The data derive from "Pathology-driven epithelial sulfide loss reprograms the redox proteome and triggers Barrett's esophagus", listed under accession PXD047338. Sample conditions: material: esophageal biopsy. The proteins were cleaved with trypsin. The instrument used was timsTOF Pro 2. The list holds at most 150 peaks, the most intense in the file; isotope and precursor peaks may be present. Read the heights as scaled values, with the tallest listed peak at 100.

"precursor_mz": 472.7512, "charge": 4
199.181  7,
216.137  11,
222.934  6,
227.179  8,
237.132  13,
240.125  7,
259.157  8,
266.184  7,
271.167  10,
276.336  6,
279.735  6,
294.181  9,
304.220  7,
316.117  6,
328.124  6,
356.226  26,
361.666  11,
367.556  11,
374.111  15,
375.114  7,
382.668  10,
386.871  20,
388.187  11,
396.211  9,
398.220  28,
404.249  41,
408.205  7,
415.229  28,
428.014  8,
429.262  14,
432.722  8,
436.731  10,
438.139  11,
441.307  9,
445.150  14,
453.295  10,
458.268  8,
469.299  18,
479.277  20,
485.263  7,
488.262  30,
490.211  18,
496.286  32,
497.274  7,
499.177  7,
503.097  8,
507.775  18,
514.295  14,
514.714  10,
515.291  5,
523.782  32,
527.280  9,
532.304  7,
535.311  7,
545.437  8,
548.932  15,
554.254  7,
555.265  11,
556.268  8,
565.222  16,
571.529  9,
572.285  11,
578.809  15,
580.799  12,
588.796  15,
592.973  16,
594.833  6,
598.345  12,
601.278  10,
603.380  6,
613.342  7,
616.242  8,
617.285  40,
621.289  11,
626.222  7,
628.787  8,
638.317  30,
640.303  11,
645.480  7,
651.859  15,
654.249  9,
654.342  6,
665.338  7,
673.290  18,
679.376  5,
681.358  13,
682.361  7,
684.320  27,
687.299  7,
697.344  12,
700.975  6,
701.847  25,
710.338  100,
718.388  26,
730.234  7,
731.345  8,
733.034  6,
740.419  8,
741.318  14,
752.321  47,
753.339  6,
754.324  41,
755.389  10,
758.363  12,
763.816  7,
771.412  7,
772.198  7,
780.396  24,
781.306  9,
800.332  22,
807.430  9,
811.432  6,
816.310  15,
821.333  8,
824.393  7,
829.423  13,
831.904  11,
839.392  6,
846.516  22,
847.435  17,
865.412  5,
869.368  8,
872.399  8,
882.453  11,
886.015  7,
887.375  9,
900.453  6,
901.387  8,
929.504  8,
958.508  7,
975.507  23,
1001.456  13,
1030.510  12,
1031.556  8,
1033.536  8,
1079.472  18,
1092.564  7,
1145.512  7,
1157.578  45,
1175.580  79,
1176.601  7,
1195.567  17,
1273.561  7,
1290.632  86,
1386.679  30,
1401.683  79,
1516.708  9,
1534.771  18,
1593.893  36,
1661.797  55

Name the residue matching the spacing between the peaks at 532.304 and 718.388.
gap=186.084; residue=tryptophan (W); residue mass=186.079

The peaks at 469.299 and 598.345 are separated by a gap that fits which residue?
The residue mass of glutamate (E) is 129.043, which matches the gap of 129.046.

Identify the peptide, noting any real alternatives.
- IIEIEDEAEKWQKEK (98%)

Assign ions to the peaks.
a2 199.181; b2 227.179; y3 404.249; y6-NH3++ 415.229; a4 441.307; b4 469.299; y7++ 488.262; y4-H2O 514.295; y8++ 523.782; y4 532.304; int EKWQ 572.285; b5 598.345; y11++ 710.338; y5 718.388; y12-NH3++ 758.363; b7-H2O 824.393; y7-NH3 958.508; y7 975.507; y9-H2O 1157.578; y9 1175.580; y10 1290.632; y11-H2O 1401.683; y13 1661.797

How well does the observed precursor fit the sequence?
The deviation from the calculated m/z of 472.7479 is +6.9 ppm.

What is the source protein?
Tripartite motif-containing protein 29 (TRIM29, Q14134), residues 282 to 296.